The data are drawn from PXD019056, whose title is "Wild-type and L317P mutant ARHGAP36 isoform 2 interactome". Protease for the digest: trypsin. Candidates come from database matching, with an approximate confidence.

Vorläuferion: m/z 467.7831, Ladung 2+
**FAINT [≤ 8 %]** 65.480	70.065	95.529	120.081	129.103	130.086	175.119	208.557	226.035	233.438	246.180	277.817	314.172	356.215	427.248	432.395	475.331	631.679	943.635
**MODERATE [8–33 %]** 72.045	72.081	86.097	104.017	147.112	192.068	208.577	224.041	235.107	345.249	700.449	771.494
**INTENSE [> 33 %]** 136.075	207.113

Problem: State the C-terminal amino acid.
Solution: Residue: lysine (K).

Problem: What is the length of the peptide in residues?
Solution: Length: 8 residues.

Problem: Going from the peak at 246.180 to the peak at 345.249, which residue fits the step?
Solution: Delta = 99.069; match: valine (V) (residue mass 99.068).

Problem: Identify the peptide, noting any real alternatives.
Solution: YAELIVVK (prob. 0.98)

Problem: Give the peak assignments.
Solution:
mz,ion
72.08,immonium V
86.10,immonium L/I
129.10,y1-H2O
130.09,y1-NH3
136.08,immonium Y
147.11,y1
207.11,a2
235.11,b2
246.18,y2
314.17,int AEL
345.25,y3
356.22,int ELI
771.49,y7

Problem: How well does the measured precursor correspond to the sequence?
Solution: Against the calculated m/z of 467.7840, the error is -2.0 ppm.

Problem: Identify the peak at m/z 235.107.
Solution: You are looking at b2 at m/z 235.107, which corresponds to the first 2 residues (YA), charge 1+.

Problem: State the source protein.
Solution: Protocadherin 18 (Pcdh18, Q8VHR0), residues 195 to 202.